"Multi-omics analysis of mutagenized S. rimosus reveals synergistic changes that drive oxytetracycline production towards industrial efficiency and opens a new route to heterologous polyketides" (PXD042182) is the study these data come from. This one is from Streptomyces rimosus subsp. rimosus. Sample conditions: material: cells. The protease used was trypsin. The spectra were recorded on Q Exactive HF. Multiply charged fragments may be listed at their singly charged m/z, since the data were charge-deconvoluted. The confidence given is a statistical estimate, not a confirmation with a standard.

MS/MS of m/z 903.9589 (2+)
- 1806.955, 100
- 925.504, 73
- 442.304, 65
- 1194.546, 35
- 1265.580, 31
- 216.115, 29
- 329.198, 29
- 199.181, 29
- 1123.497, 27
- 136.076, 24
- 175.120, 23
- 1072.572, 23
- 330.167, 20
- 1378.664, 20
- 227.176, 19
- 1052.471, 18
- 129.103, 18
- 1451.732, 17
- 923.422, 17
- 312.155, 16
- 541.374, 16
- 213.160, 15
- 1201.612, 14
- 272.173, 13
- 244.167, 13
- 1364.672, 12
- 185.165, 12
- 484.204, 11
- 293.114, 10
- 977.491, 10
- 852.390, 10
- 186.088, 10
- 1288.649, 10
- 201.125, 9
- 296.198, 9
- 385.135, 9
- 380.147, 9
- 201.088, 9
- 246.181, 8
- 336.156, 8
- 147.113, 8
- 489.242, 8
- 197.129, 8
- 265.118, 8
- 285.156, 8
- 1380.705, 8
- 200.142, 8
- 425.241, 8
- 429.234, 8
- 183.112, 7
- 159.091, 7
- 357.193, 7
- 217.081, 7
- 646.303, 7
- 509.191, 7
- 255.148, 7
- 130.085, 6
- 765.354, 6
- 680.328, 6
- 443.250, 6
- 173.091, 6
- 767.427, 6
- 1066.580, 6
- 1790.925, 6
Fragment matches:
925.504,y(9)
442.304,y(4)
199.181,a(2)
136.076,Imm-Y
1072.572,y(10)
330.167,int. LSE
227.176,b(2)
129.103,y(1)-H2O
312.155,int. DVP
541.374,y(5)
1201.612,y(11)
1364.672,y(12)
484.204,int. PGDDV
296.198,b(3)-H2O
385.135,int. PGDD
380.147,int. SEY
246.181,y(2)
147.113,y(1)
425.241,b(4)-H2O
509.191,int. SEYE
130.085,y(1)-NH3
443.250,b(4)
Rank 1: LLSEYEFPGDDVPVVK - confident
Modified residues: none
Elemental formula: C84H127N17O27
Theoretical neutral mass: 1805.9087 Da
Mass error: -3.0 ppm
Share of listed intensity explained: 40%
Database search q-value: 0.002
Precursor neutral mass: 1805.903 Da